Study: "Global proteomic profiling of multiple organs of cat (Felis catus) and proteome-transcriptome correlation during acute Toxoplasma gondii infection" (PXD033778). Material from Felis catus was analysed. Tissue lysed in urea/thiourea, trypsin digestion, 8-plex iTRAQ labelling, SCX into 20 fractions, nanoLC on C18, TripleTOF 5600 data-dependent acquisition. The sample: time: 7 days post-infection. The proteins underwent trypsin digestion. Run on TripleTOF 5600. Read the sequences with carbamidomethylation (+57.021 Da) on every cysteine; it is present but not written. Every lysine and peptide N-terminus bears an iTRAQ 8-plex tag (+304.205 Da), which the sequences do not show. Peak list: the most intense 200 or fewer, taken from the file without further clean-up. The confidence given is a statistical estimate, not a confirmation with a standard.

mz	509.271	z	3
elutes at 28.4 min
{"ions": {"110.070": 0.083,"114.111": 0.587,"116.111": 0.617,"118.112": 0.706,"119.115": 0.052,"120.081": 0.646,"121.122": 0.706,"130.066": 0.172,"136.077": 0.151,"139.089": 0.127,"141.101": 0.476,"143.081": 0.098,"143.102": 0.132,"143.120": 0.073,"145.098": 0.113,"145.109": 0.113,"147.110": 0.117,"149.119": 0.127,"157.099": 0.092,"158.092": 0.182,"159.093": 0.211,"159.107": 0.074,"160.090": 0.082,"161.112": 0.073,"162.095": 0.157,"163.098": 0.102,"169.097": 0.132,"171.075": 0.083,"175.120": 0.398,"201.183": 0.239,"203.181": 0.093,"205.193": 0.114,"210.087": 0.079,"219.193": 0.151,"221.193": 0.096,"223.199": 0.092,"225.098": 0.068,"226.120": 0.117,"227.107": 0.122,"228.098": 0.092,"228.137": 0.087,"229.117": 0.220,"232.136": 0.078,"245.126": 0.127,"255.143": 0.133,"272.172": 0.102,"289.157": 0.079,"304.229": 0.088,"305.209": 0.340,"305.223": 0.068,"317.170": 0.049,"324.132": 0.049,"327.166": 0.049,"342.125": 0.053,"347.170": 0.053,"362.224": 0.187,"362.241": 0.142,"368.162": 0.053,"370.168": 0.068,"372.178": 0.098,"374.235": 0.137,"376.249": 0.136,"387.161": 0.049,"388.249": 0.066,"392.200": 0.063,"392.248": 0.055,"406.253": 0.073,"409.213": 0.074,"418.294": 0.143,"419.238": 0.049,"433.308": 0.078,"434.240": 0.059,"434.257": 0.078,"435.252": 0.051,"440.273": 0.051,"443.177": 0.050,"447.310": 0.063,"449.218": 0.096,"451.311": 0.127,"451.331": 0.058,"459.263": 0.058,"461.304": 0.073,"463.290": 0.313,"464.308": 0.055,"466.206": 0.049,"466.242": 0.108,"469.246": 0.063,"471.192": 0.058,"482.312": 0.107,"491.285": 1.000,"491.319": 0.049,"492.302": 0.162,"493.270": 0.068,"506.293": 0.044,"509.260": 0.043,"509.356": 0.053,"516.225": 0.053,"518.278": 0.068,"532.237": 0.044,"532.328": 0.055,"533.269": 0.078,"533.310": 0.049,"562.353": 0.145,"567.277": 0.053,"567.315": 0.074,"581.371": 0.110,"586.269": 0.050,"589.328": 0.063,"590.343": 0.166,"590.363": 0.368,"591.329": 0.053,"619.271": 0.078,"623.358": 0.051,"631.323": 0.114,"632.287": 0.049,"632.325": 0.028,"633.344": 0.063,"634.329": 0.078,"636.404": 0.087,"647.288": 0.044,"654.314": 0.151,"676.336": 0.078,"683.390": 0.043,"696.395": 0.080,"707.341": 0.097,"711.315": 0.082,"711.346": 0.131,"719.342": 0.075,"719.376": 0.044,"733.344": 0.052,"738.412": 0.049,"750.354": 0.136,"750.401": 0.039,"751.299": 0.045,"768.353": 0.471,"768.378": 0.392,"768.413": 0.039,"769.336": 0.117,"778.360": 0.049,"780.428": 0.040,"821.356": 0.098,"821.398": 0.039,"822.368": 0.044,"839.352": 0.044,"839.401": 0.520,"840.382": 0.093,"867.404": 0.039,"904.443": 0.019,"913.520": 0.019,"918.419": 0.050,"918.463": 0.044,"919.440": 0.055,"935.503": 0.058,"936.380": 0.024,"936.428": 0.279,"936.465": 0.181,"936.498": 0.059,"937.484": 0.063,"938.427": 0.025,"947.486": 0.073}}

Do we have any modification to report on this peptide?
No, none to report.

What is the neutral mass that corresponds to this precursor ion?
1524.791 Da, calculated as (m/z − 1.00728) × 3.

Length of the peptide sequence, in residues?
12 residues long.

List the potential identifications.
1. WVPAGGSTGFSR, very strong, 99%

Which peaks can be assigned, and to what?
175.120 (y1), 409.213 (y3), 466.242 (y4), 654.314 (y6), 711.346 (y7), 768.353 (y8), 839.401 (y9), 936.465 (y10), 491.285 (b1), 590.363 (b2), 158.092 (y1-NH3), 245.126 (y2-NH3), 392.200 (y3-NH3), 449.218 (y4-NH3), 347.170 (y7-H2O 2+), 750.354 (y8-H2O), 821.398 (y9-H2O), 919.440 (y10-NH3), 463.290 (a1), 226.120 (internal PAG), 159.093 (imm(W)), 114.111 (tag reporter), 116.111 (tag reporter), 118.112 (tag reporter), 119.115 (tag reporter), 121.122 (tag reporter)

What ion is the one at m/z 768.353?
The peak at m/z 768.353 is y8: the last 8 residues (GGSTGFSR), charge 1+.

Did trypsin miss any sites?
No missed cleavages.